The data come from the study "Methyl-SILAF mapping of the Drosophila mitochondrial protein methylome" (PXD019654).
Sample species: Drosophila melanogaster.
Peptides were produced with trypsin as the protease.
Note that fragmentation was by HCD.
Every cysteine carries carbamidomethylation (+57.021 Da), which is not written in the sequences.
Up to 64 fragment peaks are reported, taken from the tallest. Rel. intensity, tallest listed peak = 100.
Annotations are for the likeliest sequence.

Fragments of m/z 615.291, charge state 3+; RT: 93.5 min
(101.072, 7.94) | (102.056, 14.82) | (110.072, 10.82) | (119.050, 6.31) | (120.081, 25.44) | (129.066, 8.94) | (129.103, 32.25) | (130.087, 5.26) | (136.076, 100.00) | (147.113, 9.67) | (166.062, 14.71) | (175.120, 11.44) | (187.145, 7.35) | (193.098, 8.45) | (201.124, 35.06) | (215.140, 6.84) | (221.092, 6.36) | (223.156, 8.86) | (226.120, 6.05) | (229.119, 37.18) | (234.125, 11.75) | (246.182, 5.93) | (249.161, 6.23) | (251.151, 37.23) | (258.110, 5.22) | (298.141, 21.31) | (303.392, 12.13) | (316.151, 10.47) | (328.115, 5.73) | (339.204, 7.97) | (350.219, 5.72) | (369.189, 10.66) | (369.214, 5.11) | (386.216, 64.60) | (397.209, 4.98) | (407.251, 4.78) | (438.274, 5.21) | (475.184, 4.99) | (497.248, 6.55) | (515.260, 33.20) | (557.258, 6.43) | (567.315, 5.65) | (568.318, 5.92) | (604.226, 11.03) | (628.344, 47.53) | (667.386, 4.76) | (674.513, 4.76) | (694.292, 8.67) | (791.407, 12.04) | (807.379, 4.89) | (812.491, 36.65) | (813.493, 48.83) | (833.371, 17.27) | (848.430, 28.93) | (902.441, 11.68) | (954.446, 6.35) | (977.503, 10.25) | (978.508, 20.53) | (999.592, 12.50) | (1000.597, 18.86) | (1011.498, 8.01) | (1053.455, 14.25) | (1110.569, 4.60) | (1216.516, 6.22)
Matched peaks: 175.12 y1 +R, 386.22 y3 +PN, 515.26 y4 +E, 628.34 y5 +L, 791.41 y6 +Y, 848.43 y7 +G, 1011.50 y8 +Y, 557.26 b5, 833.37 b7 +FE, 1053.46 b9 +YG, 1216.52 b10 +Y, 369.19 y3-17, 497.25 y4-18, 328.12 int. PDD, 475.18 int. PDDF, 604.23 int. PDDFE, 102.06 immonium E, 120.08 immonium F, 136.08 immonium Y
Putative IDs: {"KTPDDFEYGYLEPNR": "99%"}
PTMs: none | Molecular formula: C83H118N20O28 | Backbone bonds with an ion: 8 of 14 | Protein match: NADH dehydrogenase [ubiquinone] 1 alpha subcomplex assembly factor 4 (NdufAF4, Q9VH39) | Location: 106-120 | Precursor neutral mass: 1842.851 Da | Order not fixed by the main ion series: K1-D5, F6-E7, P13-N14